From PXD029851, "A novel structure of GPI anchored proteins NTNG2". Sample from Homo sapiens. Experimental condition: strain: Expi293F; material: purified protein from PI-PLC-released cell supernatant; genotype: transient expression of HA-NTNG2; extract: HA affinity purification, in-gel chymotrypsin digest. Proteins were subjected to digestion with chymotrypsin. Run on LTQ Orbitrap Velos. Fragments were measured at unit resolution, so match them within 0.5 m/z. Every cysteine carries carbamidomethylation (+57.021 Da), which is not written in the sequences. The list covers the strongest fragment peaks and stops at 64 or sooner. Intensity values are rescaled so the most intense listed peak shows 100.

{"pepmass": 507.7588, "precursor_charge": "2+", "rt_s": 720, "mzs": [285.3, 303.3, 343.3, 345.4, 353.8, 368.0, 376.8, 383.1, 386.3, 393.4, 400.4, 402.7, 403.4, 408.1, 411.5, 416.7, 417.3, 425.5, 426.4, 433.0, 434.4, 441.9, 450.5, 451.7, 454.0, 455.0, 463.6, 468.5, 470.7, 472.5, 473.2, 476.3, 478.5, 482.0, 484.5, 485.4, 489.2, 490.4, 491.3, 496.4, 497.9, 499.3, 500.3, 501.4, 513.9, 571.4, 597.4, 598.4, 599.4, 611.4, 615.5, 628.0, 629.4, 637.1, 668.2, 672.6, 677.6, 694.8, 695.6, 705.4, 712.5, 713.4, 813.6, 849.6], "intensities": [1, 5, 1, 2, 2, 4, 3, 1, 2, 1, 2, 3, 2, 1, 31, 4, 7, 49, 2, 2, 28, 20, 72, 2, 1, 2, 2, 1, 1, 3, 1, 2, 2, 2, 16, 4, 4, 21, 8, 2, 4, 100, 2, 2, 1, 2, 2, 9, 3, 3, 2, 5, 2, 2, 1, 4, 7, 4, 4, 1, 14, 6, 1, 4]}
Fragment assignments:
ion	m/z
y2+ +HF	303.3
y3+ +N	417.3
y7++	450.5
b5+	598.4
b6+ +N	712.5
b7+ +H	849.6
b7++	425.5
y5-H2O+	611.4
b6-NH3+	695.6
b5+ M+1	599.4
b6+ M+1	713.4
Putative peptide: DNRLVNHF, 99%
Mods: none | Elemental formula: C44H67N15O13 | Theoretical neutral mass: 1013.5043 Da | Matched intensity: 35% | Backbone bonds with an ion: 4 of 7 | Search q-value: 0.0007